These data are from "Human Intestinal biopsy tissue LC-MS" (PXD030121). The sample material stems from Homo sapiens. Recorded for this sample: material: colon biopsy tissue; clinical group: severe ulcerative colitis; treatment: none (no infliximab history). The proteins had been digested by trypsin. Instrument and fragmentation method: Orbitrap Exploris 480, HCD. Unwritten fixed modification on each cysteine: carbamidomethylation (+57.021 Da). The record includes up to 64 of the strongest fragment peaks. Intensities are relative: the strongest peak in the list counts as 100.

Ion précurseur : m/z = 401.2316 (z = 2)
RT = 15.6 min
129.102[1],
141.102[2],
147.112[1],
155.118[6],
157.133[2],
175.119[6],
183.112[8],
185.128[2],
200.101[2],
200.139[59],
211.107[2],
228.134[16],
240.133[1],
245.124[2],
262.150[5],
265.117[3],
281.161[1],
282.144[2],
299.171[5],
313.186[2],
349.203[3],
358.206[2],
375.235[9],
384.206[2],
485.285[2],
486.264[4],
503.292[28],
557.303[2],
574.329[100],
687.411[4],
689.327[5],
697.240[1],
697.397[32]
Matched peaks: [(175.119, "y1"), (262.150, "y2"), (375.235, "y3"), (503.292, "y4"), (574.329, "y5"), (687.411, "y6"), (228.134, "b2"), (299.171, "b3"), (245.124, "y2-NH3"), (358.206, "y3-NH3"), (485.285, "y4-H2O"), (486.264, "y4-NH3"), (557.303, "y5-NH3"), (211.107, "b2-NH3"), (281.161, "b3-H2O"), (282.144, "b3-NH3"), (200.139, "a2"), (157.133, "int LA-CO"), (185.128, "int LA"), (200.101, "int AQ"), (313.186, "int LAQ")]
Proposed peptide: NLAQLSR
Confidence: 0.99
Not ruled out: n/a
Formula: C33H60N12O11
Calculated mass: 800.4505 Da
Precursor error: -2.2 ppm
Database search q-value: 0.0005
Protein: Eosinophil peroxidase (EPX, P11678)
Protein positions: 585-591
Species: Homo sapiens
Neutral mass: 800.449 Da
Stretches of unproven order: none